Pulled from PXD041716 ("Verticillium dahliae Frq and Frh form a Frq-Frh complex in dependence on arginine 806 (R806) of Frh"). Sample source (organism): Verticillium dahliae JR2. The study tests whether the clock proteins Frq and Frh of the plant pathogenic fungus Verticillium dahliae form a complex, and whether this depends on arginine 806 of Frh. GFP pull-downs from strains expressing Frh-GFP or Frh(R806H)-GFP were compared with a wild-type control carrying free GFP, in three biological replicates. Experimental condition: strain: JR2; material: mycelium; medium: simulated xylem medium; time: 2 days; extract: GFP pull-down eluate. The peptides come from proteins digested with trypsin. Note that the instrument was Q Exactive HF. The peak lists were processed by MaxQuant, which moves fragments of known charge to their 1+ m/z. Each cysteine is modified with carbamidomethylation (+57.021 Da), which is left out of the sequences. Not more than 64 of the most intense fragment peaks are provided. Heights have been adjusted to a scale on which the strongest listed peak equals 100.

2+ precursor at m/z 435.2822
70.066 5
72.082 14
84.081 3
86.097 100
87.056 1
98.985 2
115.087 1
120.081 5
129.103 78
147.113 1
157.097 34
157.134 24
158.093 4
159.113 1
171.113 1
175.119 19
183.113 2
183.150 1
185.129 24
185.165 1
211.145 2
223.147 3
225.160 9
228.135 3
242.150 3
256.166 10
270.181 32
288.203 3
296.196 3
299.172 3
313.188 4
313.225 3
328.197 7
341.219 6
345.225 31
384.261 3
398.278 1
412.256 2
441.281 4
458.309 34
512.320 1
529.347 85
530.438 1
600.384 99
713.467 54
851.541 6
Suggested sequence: GVLAALGLR [very strong]
Elemental formula: C39H72N12O10
Theoretical neutral mass: 868.5494 Da
Precursor mass error: +0.5 ppm
Share of listed intensity explained: 93%
Stretches of unproven order: G1-V2
Matched peaks:
imm L/I	86.097
y6	600.384
y5	529.347
a2	129.103
y7	713.467
b2	157.097
y4	458.309
b3	270.181
y3	345.225
int(LA)	185.129
int(LA-CO)	157.134
y1	175.119
imm V	72.082
int(LAA)	256.166
y3-NH3	328.197
b4	341.219
y1-NH3	158.093
int(AALG)	313.188
y4-NH3	441.281
y2	288.203
a4	313.225
int(ALG)	242.150
a5	384.261
b5	412.256
y5-NH3	512.320
int(LG)	171.113